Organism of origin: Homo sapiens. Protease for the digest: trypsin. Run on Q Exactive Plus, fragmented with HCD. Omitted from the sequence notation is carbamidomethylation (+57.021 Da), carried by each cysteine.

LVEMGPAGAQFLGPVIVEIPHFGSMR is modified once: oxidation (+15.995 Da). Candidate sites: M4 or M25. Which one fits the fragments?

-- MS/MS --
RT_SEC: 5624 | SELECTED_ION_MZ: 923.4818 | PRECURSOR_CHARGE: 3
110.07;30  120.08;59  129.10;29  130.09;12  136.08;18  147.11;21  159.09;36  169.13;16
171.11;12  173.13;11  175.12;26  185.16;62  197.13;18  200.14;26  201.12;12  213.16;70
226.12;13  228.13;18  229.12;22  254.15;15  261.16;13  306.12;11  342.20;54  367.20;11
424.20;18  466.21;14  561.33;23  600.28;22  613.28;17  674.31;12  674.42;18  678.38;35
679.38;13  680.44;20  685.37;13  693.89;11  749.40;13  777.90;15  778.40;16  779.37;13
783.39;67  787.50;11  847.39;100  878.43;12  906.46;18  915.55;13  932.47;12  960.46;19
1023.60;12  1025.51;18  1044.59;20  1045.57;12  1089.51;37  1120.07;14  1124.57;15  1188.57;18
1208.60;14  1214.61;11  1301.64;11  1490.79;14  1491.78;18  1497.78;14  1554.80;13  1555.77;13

Site = M25; peptide = LVEMGPAGAQFLGPVIVEIPHFGSM[Oxidation]R. Judged by y7 at 847.39, y8 at 960.46 and y9 at 1089.51, the fit is to M25 and not to M4.

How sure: 0.99
Peak annotations: [(110.07, "imm. H"), (120.08, "imm. F"), (169.13, "internal PV-CO"), (171.11, "internal LG"), (175.12, "y1"), (185.16, "a2"), (197.13, "internal PV"), (201.12, "internal VE-CO"), (213.16, "b2"), (226.12, "internal GPA"), (229.12, "internal VE"), (254.15, "internal GPV"), (261.16, "internal FL"), (342.20, "b3"), (424.20, "y7 2+"), (466.21, "y4"), (613.28, "y5"), (749.40, "y13 2+"), (777.90, "y14 2+"), (778.40, "y14 2+ isotope"), (783.39, "y7-CH4SO"), (847.39, "y7"), (960.46, "y8"), (1025.51, "y9-CH4SO"), (1089.51, "y9"), (1120.07, "y21 2+"), (1188.57, "y10"), (1214.61, "b12"), (1301.64, "y11"), (1497.78, "y13"), (1554.80, "y14")]